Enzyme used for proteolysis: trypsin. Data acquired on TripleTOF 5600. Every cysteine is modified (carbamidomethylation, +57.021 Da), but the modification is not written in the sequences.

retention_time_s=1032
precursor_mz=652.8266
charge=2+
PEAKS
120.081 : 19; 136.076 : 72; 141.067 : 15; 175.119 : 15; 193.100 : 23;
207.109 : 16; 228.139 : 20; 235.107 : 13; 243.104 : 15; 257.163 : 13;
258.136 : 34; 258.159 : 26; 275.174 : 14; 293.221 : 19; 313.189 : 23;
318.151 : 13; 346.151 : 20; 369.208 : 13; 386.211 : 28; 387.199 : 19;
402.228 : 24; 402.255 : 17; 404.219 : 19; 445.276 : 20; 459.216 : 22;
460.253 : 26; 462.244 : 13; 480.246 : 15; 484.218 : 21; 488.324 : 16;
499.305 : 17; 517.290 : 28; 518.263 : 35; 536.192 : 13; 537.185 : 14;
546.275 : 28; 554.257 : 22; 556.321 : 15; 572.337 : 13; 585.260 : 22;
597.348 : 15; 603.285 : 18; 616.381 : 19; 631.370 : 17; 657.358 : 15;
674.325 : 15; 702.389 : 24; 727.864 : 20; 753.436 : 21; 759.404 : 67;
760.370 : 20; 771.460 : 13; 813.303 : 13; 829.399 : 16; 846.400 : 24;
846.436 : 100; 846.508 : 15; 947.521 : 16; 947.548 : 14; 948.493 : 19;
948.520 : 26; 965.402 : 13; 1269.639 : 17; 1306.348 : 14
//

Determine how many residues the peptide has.
12 residues.

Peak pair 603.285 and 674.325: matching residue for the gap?
For a gap of 71.040, the match is alanine (A), with residue mass 71.037.

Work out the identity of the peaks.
[(136.076, "imm. Y"), (257.163, "y2-H2O"), (275.174, "y2"), (318.151, "a3"), (386.211, "y3-H2O"), (387.199, "y3-NH3"), (404.219, "y3"), (459.216, "b4"), (518.263, "y4"), (585.260, "b6-H2O"), (603.285, "b6"), (674.325, "b7"), (702.389, "y6"), (759.404, "y7"), (829.399, "y8-NH3"), (846.436, "y8")]

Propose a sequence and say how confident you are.
(-17.03)-QAYLSGAINEQK, high